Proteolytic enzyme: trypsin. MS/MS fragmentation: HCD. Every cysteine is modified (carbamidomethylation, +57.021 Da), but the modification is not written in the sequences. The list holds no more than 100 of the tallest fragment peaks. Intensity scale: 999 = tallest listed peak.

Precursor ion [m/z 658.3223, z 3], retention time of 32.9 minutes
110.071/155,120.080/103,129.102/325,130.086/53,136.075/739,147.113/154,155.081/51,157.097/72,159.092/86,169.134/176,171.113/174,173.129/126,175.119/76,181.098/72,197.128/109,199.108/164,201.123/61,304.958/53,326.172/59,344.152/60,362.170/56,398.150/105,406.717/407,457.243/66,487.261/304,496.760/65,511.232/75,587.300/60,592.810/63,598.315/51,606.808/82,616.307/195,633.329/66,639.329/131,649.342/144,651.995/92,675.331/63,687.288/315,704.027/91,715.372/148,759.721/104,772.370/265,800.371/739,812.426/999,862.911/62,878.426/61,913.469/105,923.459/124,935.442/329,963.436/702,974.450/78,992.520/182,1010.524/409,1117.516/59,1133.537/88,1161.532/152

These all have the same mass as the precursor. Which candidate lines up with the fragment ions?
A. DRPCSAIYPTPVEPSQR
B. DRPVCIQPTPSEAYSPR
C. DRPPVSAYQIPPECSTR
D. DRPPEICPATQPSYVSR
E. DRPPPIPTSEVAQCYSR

Option A, DRPCSAIYPTPVEPSQR.

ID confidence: very high
Annotation:
136.08: imm(Y)
169.13: int PV-28
171.11: int PT-28
175.12: y1
181.10: int PT-18
197.13: int PV
199.11: int PT
326.17: int PVE
344.15: b6^2
362.17: int YPT
406.72: y7^2
457.24: y8^2
487.26: y4
496.76: y9-18^2
587.30: y10^2
616.31: y5
687.29: b6
715.37: y6
800.37: b7
812.43: y7
913.47: y8
935.44: a8
963.44: b8
992.52: y9-18
1010.52: y9
1133.54: a10
1161.53: b10